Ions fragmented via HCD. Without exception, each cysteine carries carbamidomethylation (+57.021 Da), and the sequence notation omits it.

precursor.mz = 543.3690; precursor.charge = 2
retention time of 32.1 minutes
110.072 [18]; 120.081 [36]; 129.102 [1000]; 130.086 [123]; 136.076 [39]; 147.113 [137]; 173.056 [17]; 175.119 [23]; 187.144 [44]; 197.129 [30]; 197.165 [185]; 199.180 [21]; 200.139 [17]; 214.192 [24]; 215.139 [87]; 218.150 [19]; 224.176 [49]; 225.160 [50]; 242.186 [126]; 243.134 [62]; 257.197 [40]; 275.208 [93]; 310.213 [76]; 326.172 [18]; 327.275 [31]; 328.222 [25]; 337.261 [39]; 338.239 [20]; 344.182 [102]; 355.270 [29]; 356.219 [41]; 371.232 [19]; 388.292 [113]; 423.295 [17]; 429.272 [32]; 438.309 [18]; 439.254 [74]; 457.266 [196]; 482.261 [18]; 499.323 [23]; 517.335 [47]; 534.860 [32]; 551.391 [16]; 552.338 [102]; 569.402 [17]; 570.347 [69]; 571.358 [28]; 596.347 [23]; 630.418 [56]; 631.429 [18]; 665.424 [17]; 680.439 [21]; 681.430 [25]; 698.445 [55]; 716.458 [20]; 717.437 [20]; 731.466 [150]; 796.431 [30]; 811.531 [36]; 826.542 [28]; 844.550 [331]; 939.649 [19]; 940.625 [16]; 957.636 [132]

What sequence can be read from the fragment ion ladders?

The precursor is at m/z 543.3690, its charge is 2+, and its neutral mass is 1084.723 Da.

y series, C-terminal residue first, counted from water plus a proton (19.018):
y1 147.113: +128.095 = K
y2 275.208: +128.095 = K
y3 388.292: +113.084 = L/I
y4 517.335: +129.043 = E
y5 630.418: +113.083 = L/I
y6 731.466: +101.048 = T
y7 844.550: +113.084 = L/I
y8 957.636: +113.086 = L/I
Delta mass, final y ion to intact peptide (MH+): 128.09 = K

b series, read from the N-terminus, beginning at a proton (1.007):
b2 242.186: +241.179 = a gap, perhaps K + L/I
b3 355.270: +113.084 = L/I
b5 569.402: +214.132 = a gap, perhaps L/I + T
b6 698.445: +129.043 = E
b7 811.531: +113.086 = L/I
Beyond the last b ion, up to the whole peptide (MH+, less water): 256.19 = tentatively K + K

The match is KILTIEIKK (calculated mass 1084.722 Da). Caveat: nothing in these steps tells L from I.

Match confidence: very high, 99%
Ion assignments: 129.10: y1-H2O, 844.55: y7, 457.27: int. LTIE, 731.47: y6, 147.11: y1, 957.64: y8, 242.19: b2, 130.09: y1-NH3, 388.29: y3, 344.18: int. TIE, 275.21: y2, 215.14: int. LT, 310.21: int. ILT-H2O, 243.13: int. IE, 630.42: y5, 698.45: b6, 225.16: b2-NH3, 224.18: b2-H2O, 517.34: y4, 187.14: int. LT-CO, 356.22: int. IEI, 257.20: y2-H2O, 337.26: b3-H2O, 811.53: b7, 534.86: parent-NH3++, 327.28: a3, 197.13: int. LT-H2O, 355.27: b3, 826.54: y7-H2O, 328.22: int. ILT, 214.19: a2, 499.32: y4-H2O, 680.44: b6-H2O, 438.31: b4-H2O, 326.17: int. TIE-H2O, 569.40: b5, 551.39: b5-H2O